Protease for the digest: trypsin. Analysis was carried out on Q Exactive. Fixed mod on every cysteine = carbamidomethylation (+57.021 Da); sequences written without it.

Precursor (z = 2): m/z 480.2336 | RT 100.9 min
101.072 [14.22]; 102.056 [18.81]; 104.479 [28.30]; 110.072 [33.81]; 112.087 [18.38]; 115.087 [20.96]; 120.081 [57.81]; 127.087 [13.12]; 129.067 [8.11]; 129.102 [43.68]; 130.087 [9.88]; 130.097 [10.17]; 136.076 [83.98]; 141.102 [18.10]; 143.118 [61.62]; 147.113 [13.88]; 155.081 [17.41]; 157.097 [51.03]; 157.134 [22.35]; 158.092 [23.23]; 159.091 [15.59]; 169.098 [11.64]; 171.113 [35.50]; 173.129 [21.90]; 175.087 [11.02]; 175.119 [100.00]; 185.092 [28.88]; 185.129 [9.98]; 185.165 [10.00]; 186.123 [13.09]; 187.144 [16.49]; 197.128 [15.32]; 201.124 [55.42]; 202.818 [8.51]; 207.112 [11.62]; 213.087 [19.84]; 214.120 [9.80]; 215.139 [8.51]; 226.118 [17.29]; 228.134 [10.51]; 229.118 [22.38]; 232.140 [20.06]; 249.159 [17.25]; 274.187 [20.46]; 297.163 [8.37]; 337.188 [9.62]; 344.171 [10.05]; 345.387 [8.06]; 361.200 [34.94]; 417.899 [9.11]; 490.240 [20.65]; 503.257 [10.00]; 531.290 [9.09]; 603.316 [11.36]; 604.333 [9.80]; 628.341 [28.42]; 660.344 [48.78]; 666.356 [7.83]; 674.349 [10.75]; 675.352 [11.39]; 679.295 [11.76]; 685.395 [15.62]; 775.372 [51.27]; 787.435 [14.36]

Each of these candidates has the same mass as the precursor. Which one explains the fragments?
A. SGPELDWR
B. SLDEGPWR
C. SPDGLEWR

The peptide is SPDGLEWR (C). Looking at matched b and y ions, we get 2 for A, 3 for B and 7 for C.

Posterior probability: 99%
Peaks accounted for:
* 175.119 = y1
* 361.200 = y2
* 490.240 = y3
* 603.316 = y4
* 660.344 = y5
* 775.372 = y6
* 185.092 = b2
* 158.092 = y1-17
* 344.171 = y2-17
* 157.097 = a2
* 102.056 = imm. E
* 112.087 = imm. R-17
* 159.091 = imm. W